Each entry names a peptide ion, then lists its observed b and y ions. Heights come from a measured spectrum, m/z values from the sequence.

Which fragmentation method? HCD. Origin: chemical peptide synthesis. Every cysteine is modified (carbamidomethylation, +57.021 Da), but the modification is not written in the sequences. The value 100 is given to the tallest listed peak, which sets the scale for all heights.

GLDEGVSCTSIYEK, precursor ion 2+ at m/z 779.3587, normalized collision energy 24
147.113 7 y1+
171.113 14 b2+
276.155 10 y2+
286.140 30 b3+
415.182 10 b4+
439.219 29 y3+
450.710 1 y7++
472.204 8 b5+
494.226 2 y8++
543.760 1 y9++
552.303 6 y4+
571.272 18 b6+
572.271 5 y10++
636.792 5 y11++
639.335 10 y5+
658.304 4 b7+
694.306 7 y12++
740.383 11 y6+
750.848 1 y13++
818.335 2 b8+
900.413 19 y7+
919.383 1 b9+
987.445 100 y8+
1006.415 1 b10+
1086.514 15 y9+
1119.499 2 b11+
1143.535 36 y10+
1272.578 7 y11+
1282.562 2 b12+
1387.605 9 y12+
1411.605 1 b13+

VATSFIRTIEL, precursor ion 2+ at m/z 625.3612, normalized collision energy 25
132.102 20 y1+
171.113 69 b2+
261.145 26 y2+
272.160 26 b3+
359.193 6 b4+
374.229 3 y3+
388.227 1 b7++
438.751 8 b8++
446.269 4 y7++
475.276 6 y4+
489.785 1 y8++
495.293 5 b9++
506.261 9 b5+
540.308 22 y9++
559.814 25 b10++
575.827 4 y10++
619.345 5 b6+
631.377 39 y5+
744.461 62 y6+
775.446 12 b7+
876.494 16 b8+
891.530 56 y7+
978.562 62 y8+
989.578 70 b9+
1079.609 100 y9+
1118.620 22 b10+
1150.647 25 y10+

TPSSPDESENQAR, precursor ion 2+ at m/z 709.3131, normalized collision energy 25
175.119 4 y1+
199.108 21 b2+
286.140 9 b3+
373.172 40 b4+
488.258 3 y4+
523.231 42 y9++
566.747 17 y10++
585.251 5 b6+
610.263 11 y11++
658.789 54 y12++
704.332 16 y6+
714.294 3 b7+
833.375 10 y7+
948.402 6 y8+
1045.454 100 y9+
1132.487 17 y10+
1219.519 22 y11+

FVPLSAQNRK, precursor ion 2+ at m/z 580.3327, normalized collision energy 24
147.113 1 y1+
247.144 6 b2+
303.214 1 y2+
344.197 1 b3+
352.196 1 y6++
408.738 1 y7++
417.257 1 y3+
457.264 100 y8++
506.799 2 y9++
544.313 1 b5+
545.315 1 y4+
615.350 1 b6+
616.353 1 y5+
703.385 4 y6+
816.469 1 y7+
857.452 1 b8+
913.521 15 y8+
1013.553 1 b9+

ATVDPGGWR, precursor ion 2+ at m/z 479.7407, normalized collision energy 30
173.092 17 b2+
175.119 2 y1+
272.160 1 b3+
286.651 21 y5++
344.164 2 y6++
361.198 1 y2+
387.187 3 b4+
418.220 1 y3+
475.241 5 y4+
572.294 100 y5+
687.321 19 y6+
786.389 11 y7+
887.437 1 y8+

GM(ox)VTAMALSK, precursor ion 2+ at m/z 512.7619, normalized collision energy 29
147.113 22 y1+
205.064 100 b2+
234.145 19 y2+
304.133 15 b3+
347.229 11 y3+
405.180 5 b4+
418.266 13 y4+
484.251 5 y9++
549.307 16 y5+
620.344 36 y6+
721.391 88 y7+
820.460 81 y8+

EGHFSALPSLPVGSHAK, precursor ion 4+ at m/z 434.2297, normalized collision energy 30
147.113 9 y1+
218.150 5 y2+
250.135 2 y5++
324.130 12 b3+
331.522 23 y10+++
348.195 51 y7++
355.209 8 y3+
404.737 6 y8++
442.241 6 y4+
471.199 7 b4+
496.780 23 y10++
499.262 47 y5+
558.231 6 b5+
598.331 22 y6+
629.268 56 b6+
695.383 100 y7+
742.352 26 b7+
808.468 11 y8+
895.500 15 y9+
926.437 2 b9+

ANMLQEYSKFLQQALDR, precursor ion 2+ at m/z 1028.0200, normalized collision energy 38
175.119 34 y1+
186.087 100 b2+
290.146 6 y2+
317.128 61 b3+
403.230 6 y3+
430.212 12 b4+
474.267 13 y4+
558.270 1 b5+
559.819 1 y9++
602.326 11 y5+
603.336 3 y10++
684.867 1 y11++
687.313 4 b6+
730.384 19 y6+
749.388 1 y12++
843.468 25 y7+
869.960 3 y14++
990.537 39 y8+
1118.632 17 y9+
1205.664 36 y10+
1212.572 3 b10+
1368.727 31 y11+
1497.770 23 y12+
1625.828 13 y13+
1738.912 3 y14+

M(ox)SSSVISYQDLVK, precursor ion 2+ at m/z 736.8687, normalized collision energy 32
147.113 16 y1+
235.075 100 b2+
246.181 9 y2+
322.107 18 b3+
359.265 11 y3+
409.139 8 b4+
474.292 14 y4+
508.207 8 b5+
602.351 12 y5+
621.291 4 b6+
708.323 2 b7+
765.414 21 y6+
852.446 81 y7+
965.530 81 y8+
1064.599 20 y9+
1114.472 1 b10+
1151.631 26 y10+
1238.663 23 y11+
1325.695 9 y12+

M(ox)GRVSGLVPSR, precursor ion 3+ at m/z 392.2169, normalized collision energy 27
175.119 11 y1+
180.106 16 y3++
229.640 2 y4++
262.151 6 y2+
274.136 1 b5++
302.647 2 b6++
359.204 100 y3+
361.165 1 b3+
457.250 1 b9++
458.272 12 y4+
460.234 1 b4+
485.793 1 y9++
514.304 5 y10++
547.266 1 b5+
571.356 1 y5+
604.287 19 b6+
628.378 2 y6+
715.410 1 y7+
717.371 50 b7+
816.440 3 b8+

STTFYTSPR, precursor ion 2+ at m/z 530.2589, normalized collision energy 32
175.119 6 y1+
189.087 12 b2+
272.172 6 y2+
290.135 3 b3+
312.161 1 y5++
359.204 14 y3+
385.695 1 y6++
436.219 1 y7++
437.203 1 b4+
460.251 53 y4+
623.315 100 y5+
770.383 54 y6+
871.431 37 y7+

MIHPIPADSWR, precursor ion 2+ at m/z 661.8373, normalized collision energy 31
175.119 9 y1+
245.132 1 b2+
366.177 5 y6++
382.191 55 b3+
448.230 14 y3+
471.246 2 y8++
479.243 1 b4+
539.775 20 y9++
592.328 3 b5+
731.347 24 y6+
844.431 6 y7+
875.444 1 b8+
941.484 100 y8+
1078.543 4 y9+
1191.627 1 y10+